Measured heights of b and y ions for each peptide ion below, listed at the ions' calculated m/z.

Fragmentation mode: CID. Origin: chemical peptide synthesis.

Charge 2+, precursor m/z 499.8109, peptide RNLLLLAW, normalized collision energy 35
205.097; 390 y1
249.163; 7 b4²⁺
271.151; 16 b2
276.134; 307 y2
362.247; 37 b6²⁺
384.235; 49 b3
389.218; 183 y3
397.766; 262 b7²⁺
610.404; 274 b5
615.386; 21 y5
723.488; 453 b6
728.471; 19 y6
794.525; 999 b7
842.513; 21 y7

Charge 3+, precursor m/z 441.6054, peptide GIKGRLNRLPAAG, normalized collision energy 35
147.076; 9 y2
150.108; 1 b3²⁺
171.113; 13 b2
218.114; 1 y3
256.669; 3 b5²⁺
292.679; 1 y6²⁺
299.208; 3 b3
313.211; 1 b6²⁺
315.166; 9 y4
349.701; 1 y7²⁺
356.229; 1 b4
370.232; 3 b7²⁺
406.243; 2 y8²⁺
428.250; 7 y5
448.283; 10 b8²⁺
484.293; 5 y9²⁺
504.825; 19 b9²⁺
512.804; 232 y10²⁺
553.351; 7 b10²⁺
576.852; 999 y11²⁺
584.352; 2 y6
588.870; 96 b11²⁺
624.388; 109 b12²⁺
625.414; 9 b6
633.394; 3 y12²⁺
698.394; 1 y7
739.457; 1 b7
811.478; 3 y8
895.558; 1 b8
1008.643; 1 b9

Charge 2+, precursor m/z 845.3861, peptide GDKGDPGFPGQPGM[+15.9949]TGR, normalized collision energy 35
301.151; 43 b3
333.188; 9 y3
358.172; 19 b4
387.674; 2 b8²⁺
410.193; 5 y8²⁺
458.719; 13 y9²⁺
473.199; 697 b5
480.223; 6 y4
528.741; 3 b11²⁺
532.253; 1 y10²⁺
537.245; 10 y5
570.252; 124 b6
609.290; 50 y12²⁺
627.273; 34 b7
634.298; 292 y6
666.804; 4 y13²⁺
679.296; 2 b14²⁺
695.314; 20 y14²⁺
758.330; 12 b16²⁺
759.362; 260 y15²⁺
762.356; 18 y7
774.342; 504 b8
819.378; 29 y8
871.394; 9 b9
916.431; 631 y9
928.416; 15 b10
1056.474; 222 b11
1063.499; 36 y10
1120.520; 20 y11
1153.527; 208 b12
1210.549; 5 b13
1217.573; 999 y12
1332.600; 19 y13
1357.584; 7 b14
1389.622; 31 y14
1458.632; 3 b15
1515.653; 4 b16
1517.717; 4 y15

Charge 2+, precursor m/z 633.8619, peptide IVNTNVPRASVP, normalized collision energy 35
213.160; 18 b2
215.139; 52 y2
302.171; 5 y3
313.685; 5 y6²⁺
327.203; 19 b3
363.219; 8 y7²⁺
373.208; 46 y4
420.240; 20 y8²⁺
428.250; 20 b4
483.280; 85 b9²⁺
526.796; 260 b10²⁺
527.786; 28 y10²⁺
529.309; 41 y5
542.293; 105 b5
576.330; 999 b11²⁺
577.320; 447 y11²⁺
626.362; 418 y6
641.362; 93 b6
725.430; 126 y7
839.473; 58 y8
894.516; 16 b8
940.521; 33 y9
1052.585; 63 b10
1054.564; 46 y10
1151.653; 665 b11

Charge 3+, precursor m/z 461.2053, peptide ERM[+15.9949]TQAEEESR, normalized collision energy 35
131.579; 9 y2²⁺
143.579; 5 b2²⁺
175.119; 92 y1
217.097; 16 b3²⁺
260.622; 56 y4²⁺
262.151; 260 y2
267.621; 44 b4²⁺
286.151; 27 b2
325.143; 149 y5²⁺
331.650; 514 b5²⁺
360.662; 481 y6²⁺
367.169; 426 b6²⁺
391.194; 529 y3
424.691; 142 y7²⁺
431.690; 635 b7²⁺
475.215; 77 y8²⁺
496.211; 239 b8²⁺
520.236; 999 y4
534.234; 162 b4
548.732; 217 y9²⁺
560.732; 247 b9²⁺
604.248; 246 b10²⁺
626.783; 85 y10²⁺
649.279; 735 y5
662.293; 149 b5
720.316; 756 y6
733.330; 135 b6
848.374; 12 y7
862.372; 56 b7

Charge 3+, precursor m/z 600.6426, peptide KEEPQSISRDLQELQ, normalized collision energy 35
194.097; 1 b3²⁺
258.145; 3 b2
260.160; 34 y2
306.653; 2 b5²⁺
350.169; 1 b6²⁺
387.187; 2 b3
389.203; 28 y3
406.711; 4 b7²⁺
450.227; 5 b8²⁺
451.241; 4 y7²⁺
484.240; 4 b4
494.757; 5 y8²⁺
517.262; 26 y4
528.278; 22 b9²⁺
551.299; 8 y9²⁺
585.791; 13 b10²⁺
612.299; 5 b5
630.346; 3 y5
642.333; 107 b11²⁺
658.844; 1 y11²⁺
699.331; 6 b6
706.362; 146 b12²⁺
745.373; 8 y6
770.884; 500 b13²⁺
771.892; 63 y13²⁺
812.415; 4 b7
827.426; 999 b14²⁺
836.413; 11 y14²⁺
899.447; 2 b8
901.474; 3 y7
988.506; 8 y8
1055.548; 3 b9
1101.590; 1 y9
1170.575; 1 b10
1188.622; 1 y10
1283.659; 1 b11
1411.718; 1 b12

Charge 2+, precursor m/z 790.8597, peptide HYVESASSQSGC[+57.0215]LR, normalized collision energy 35
288.203; 23 y2
301.130; 378 b2
400.198; 114 b3
448.234; 10 y3
483.227; 15 y9²⁺
505.255; 57 y4
529.241; 157 b4
591.264; 16 y11²⁺
592.287; 121 y5
616.273; 44 b5
640.799; 25 y12²⁺
687.310; 145 b6
703.804; 16 b13²⁺
720.346; 80 y6
722.330; 41 y13²⁺
774.342; 114 b7
807.378; 174 y7
861.374; 33 b8
894.410; 339 y8
965.447; 180 y9
989.432; 76 b9
1052.479; 480 y10
1076.464; 57 b10
1133.486; 19 b11
1181.521; 579 y11
1280.590; 999 y12
1293.516; 37 b12
1406.600; 34 b13
1443.653; 199 y13

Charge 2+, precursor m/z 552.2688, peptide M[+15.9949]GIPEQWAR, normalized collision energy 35
175.119; 3 y1
205.064; 78 b2
246.156; 10 y2
318.148; 452 b3
345.172; 1 y5²⁺
393.698; 14 y6²⁺
415.201; 5 b4
432.235; 11 y3
450.240; 14 y7²⁺
478.751; 5 y8²⁺
544.244; 49 b5
560.294; 9 y4
672.302; 8 b6
689.337; 8 y5
786.389; 999 y6
858.381; 12 b7
899.473; 8 y7
929.419; 11 b8
956.495; 33 y8

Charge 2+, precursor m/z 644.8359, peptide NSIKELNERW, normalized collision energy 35
202.082; 45 b2
205.097; 65 y1
315.166; 272 b3
343.198; 7 b6²⁺
359.188; 2 y5²⁺
361.198; 155 y2
400.219; 20 b7²⁺
443.261; 21 b4
487.756; 350 y7²⁺
490.241; 82 y3
542.791; 467 b9²⁺
544.298; 318 y8²⁺
572.304; 143 b5
587.814; 221 y9²⁺
604.284; 333 y4
685.388; 60 b6
717.368; 520 y5
799.431; 28 b7
846.410; 999 y6
928.473; 40 b8
974.505; 663 y7
1084.575; 68 b9
1087.589; 59 y8
1174.621; 2 y9

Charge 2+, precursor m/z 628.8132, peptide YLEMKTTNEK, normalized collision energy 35
276.155; 31 y2
277.155; 348 b2
333.170; 1 b5²⁺
360.698; 18 y6²⁺
390.198; 77 y3
406.197; 336 b3
426.218; 60 y7²⁺
490.740; 442 y8²⁺
491.239; 442 b8²⁺
491.246; 442 y4
537.238; 101 b4
547.282; 443 y9²⁺
592.294; 591 y5
665.333; 37 b5
720.389; 368 y6
766.380; 53 b6
851.429; 731 y7
867.428; 30 b7
980.472; 999 y8
981.471; 313 b8
1093.556; 50 y9
1110.514; 135 b9

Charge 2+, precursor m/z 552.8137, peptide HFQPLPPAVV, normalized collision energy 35
217.155; 25 y2
285.135; 2 b2
288.192; 1 y3
312.169; 1 b5²⁺
360.695; 5 b6²⁺
385.245; 12 y4
409.221; 5 b7²⁺
413.193; 23 b3
444.740; 118 b8²⁺
482.297; 233 y5
494.274; 999 b9²⁺
510.246; 4 b4
595.381; 1 y6
623.330; 296 b5
692.434; 21 y7
720.383; 11 b6
817.436; 1 b7
820.493; 2 y8
888.473; 144 b8
967.561; 1 y9
987.541; 32 b9